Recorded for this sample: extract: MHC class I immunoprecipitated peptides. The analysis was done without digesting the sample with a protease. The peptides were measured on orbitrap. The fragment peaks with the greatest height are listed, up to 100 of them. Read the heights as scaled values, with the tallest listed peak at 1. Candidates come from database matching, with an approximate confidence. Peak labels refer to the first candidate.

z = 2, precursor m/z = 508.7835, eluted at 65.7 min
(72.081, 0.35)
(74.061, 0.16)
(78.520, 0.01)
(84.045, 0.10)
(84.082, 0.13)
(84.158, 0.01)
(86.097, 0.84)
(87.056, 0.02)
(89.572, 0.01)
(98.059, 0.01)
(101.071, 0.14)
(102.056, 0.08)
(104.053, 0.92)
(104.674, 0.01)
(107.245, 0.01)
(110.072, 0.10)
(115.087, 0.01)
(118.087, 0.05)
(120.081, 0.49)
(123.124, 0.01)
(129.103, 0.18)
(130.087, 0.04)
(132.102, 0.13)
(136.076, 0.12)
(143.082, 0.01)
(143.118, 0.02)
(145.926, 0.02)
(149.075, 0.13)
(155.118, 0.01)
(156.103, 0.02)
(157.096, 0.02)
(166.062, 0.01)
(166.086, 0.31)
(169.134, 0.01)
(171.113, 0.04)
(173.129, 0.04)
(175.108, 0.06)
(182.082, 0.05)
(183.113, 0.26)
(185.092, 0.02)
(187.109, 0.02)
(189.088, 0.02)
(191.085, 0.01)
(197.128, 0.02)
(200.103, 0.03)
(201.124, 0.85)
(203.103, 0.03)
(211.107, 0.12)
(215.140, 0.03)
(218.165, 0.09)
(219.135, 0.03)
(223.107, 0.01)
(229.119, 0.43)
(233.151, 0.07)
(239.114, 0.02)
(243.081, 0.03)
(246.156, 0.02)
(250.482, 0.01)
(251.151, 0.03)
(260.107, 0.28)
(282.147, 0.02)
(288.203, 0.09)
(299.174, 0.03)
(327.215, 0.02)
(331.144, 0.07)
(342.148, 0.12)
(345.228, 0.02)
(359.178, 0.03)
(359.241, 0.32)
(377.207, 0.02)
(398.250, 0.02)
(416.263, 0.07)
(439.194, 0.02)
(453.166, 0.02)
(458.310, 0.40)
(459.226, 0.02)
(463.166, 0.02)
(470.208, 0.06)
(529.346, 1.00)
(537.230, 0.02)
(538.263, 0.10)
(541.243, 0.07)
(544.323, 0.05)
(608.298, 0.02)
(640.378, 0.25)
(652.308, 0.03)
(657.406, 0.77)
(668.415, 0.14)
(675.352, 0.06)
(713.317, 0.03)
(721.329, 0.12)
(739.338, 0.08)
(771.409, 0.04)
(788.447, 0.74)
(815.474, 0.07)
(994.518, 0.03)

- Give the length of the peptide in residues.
  9 amino acid residues.

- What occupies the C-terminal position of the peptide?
  Leucine or isoleucine [L/I].

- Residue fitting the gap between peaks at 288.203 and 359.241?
  The two peaks differ by 71.038; this matches alanine (A), residue mass 71.037.

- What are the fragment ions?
  132.102 y(1); 288.203 y(2); 359.241 y(3); 458.310 y(4); 529.346 y(5); 657.406 y(6); 788.447 y(7); 229.119 b(2); 640.378 y(6)-NH3; 211.107 b(2)-H2O; 342.148 b(3)-H2O; 470.208 b(4)-H2O; 541.243 b(5)-H2O; 102.056 a(1); 201.124 a(2); 143.118 internal AV-CO; 171.113 internal AV; 200.103 internal QA; 260.107 internal MQ; 299.174 internal QAV; 327.215 internal VAR; 331.144 internal MQA; 359.178 internal VMQ; 398.250 internal AVAR; 72.081 imm V; 84.045 imm E-H2O; 86.097 imm L/I; 101.071 imm Q; 104.053 imm M

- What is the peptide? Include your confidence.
  EVMQAVARL (secure, 99%)

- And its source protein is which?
  TRPM8 channel-associated factor 1 (TCAF1, Q9Y4C2), residues 693 to 701.

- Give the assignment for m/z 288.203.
  m/z 288.203 is y(2): the last 2 residues (RL), charge 1+.

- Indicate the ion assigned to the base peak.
  The signal at m/z 529.346 is annotated y(5): the last 5 residues (AVARL), charge 1+.